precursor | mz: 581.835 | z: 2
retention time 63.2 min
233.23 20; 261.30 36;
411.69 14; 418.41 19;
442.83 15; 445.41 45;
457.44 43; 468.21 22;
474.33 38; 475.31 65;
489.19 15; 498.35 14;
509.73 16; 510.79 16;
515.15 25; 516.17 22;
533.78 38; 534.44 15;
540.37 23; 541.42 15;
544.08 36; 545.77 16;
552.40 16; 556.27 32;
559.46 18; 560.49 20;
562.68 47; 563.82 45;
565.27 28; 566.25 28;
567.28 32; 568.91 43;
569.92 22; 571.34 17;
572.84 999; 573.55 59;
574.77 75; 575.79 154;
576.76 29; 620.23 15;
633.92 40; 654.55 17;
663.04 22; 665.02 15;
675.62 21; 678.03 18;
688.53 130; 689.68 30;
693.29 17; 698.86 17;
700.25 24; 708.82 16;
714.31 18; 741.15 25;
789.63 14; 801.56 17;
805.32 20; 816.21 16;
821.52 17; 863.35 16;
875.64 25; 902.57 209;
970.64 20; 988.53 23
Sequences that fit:
* IFTIVDWLR, very strong
Chemical formula: C57H87N13O13 | Bonds covered: 5 of 8 | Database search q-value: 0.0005 | Precursor neutral mass: 1161.655 Da
Identified fragments:
572.84  precursor-H2O++
902.57  y7
688.53  y5
475.31  b4
474.33  y3
261.30  b2
875.64  b7
988.53  b8

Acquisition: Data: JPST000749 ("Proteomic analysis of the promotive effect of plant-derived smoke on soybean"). Recorded for this sample: organism: Glycine max (soybean). The enzyme used for digestion was trypsin. Run on LTQ Orbitrap. MS2 resolution: low (0.5 m/z tolerance).